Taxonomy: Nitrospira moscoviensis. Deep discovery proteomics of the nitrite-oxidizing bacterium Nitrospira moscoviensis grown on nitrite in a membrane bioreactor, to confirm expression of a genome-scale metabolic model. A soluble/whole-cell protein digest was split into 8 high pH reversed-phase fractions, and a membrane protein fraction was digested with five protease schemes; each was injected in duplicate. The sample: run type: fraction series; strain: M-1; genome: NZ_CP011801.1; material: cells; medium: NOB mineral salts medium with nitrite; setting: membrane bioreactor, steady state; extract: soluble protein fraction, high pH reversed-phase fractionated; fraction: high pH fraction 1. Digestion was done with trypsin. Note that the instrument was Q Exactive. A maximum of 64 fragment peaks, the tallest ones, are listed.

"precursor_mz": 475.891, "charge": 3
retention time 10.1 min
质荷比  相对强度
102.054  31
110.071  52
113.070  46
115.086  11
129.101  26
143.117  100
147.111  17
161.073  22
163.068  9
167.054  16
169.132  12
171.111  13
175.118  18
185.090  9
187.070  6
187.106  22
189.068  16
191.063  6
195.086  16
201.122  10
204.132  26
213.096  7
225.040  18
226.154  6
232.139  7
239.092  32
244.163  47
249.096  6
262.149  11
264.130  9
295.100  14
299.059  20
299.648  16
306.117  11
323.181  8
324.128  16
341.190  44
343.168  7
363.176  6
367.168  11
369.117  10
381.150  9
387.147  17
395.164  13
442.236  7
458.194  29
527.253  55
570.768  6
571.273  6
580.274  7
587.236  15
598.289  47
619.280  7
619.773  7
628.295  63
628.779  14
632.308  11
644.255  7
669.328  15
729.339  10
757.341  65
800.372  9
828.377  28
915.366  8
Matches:
- GLDRADEAAGEHGK, very high, 99%
Modified residues: none
Share of listed intensity explained: 64%
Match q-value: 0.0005
Protein's organism: Nitrospira moscoviensis
Measured neutral mass: 1424.651 Da
Fragment assignments: [(102.054, "immonium E"), (110.071, "immonium H"), (129.101, "y1-H2O"), (143.117, "a2"), (147.111, "y1"), (171.111, "b2"), (187.070, "internal AD"), (187.106, "y2-NH3"), (195.086, "internal HG"), (204.132, "y2"), (264.130, "y5 2+"), (299.648, "y6 2+"), (306.117, "internal GEH-H2O"), (323.181, "y3-H2O"), (324.128, "internal GEH"), (341.190, "y3"), (343.168, "internal DRA"), (381.150, "internal GEHG"), (387.147, "internal ADEA"), (395.164, "internal AGEH"), (442.236, "b4"), (458.194, "internal DRAD"), (527.253, "y5"), (570.768, "y11 2+"), (571.273, "y11 2+ M+1"), (580.274, "y6-H2O"), (598.289, "y6"), (619.280, "y12-H2O 2+"), (619.773, "y12-NH3 2+"), (628.295, "b6"), (669.328, "y7"), (757.341, "b7"), (828.377, "b8")]